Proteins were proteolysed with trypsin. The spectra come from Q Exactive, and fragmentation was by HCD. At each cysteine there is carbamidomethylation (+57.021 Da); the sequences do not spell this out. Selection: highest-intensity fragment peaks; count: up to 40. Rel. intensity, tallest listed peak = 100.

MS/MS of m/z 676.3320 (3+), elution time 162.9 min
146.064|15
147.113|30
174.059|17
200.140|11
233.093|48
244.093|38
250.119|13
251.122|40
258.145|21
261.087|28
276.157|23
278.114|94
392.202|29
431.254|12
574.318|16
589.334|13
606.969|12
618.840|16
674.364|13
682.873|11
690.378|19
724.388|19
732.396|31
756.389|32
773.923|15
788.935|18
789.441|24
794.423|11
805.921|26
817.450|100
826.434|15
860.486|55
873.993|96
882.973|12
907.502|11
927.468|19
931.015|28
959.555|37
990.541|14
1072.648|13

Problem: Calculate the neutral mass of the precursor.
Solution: Mass (neutral) 2025.974 Da, computed as (m/z − 1.00728) × 3.

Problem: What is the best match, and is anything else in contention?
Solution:
  (ac)-MDQVM(ox)QFVEPSRQFVK - high, 99%

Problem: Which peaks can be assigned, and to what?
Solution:
y1: 147.113
y7++: 431.254
y8: 990.541
y10++: 618.840
y11++: 682.873
y12++: 756.389
y13++: 805.921
y15++: 927.468
b1: 174.059
y11-NH3++: 674.364
y12-CH4SO++: 724.388
y13-CH4SO++: 773.923
a1: 146.064
a2: 261.087
Probably co-isolated: MFLVGLTGGIASGK, 2+, precursor 675.88. Ions: b3 392.202, y7 589.334, y8 690.378, y10 860.486, y11 959.555